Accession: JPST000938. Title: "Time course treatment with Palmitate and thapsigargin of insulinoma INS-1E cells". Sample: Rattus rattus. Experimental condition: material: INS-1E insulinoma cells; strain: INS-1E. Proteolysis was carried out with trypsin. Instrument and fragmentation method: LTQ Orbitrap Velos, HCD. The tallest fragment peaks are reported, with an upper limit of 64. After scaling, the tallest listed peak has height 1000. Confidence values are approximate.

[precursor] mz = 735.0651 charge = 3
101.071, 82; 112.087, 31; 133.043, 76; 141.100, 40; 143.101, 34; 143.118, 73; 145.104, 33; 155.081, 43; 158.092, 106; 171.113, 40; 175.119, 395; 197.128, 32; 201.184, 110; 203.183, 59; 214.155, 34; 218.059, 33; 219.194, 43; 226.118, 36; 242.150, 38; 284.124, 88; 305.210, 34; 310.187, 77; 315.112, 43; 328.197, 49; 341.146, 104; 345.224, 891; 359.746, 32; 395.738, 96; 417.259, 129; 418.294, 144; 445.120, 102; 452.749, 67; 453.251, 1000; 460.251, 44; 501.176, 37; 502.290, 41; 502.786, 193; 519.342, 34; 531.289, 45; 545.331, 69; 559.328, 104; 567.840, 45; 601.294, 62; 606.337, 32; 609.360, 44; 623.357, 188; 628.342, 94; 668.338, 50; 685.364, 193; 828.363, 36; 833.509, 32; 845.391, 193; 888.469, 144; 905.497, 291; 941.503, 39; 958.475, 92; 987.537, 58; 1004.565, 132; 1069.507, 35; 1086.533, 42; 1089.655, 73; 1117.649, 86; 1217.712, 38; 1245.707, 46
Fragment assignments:
101.071 → immonium Q
112.087 → immonium R-NH3
133.043 → immonium C(cam)
143.118 → int. GI-CO
155.081 → int. GP
158.092 → y1-NH3
171.113 → int. GI
175.119 → y1
214.155 → int. IQ-CO
218.059 → int. C(cam)G
226.118 → int. GPA
242.150 → int. IQ
284.124 → int. PAD
305.210 → intact tag
315.112 → int. C(cam)GP
328.197 → y3-NH3
341.146 → int. GPAD
345.224 → y3
395.738 → b4 2+
418.294 → b1
453.251 → b5 2+
460.251 → y4
502.786 → b6 2+
519.342 → b2
531.289 → y5
559.328 → b7 2+
623.357 → b8 2+
628.342 → y6
668.338 → y7-NH3
685.364 → y7
828.363 → y8-NH3
845.391 → y8
888.469 → b5-NH3
905.497 → b5
958.475 → y9
987.537 → b6-NH3
1004.565 → b6
1069.507 → y10-NH3
1086.533 → y10
1089.655 → a7
1117.649 → b7
1217.712 → a8
1245.707 → b8
Peptide call: (itraq8)-LTRDDVIQIC(cam)GPADGIR
Est. probability: 99%
Chemical formula: C86[13C]7H159N28[15N]O30S
Calculated monoisotopic mass: 2202.1734 Da
Backbone bonds with an ion: 14 of 16
From protein: RCG50655 (Tfcp2, A6KCK2)
Residues: 360-376
Residues the ladder does not order: R3-D4, G15-I16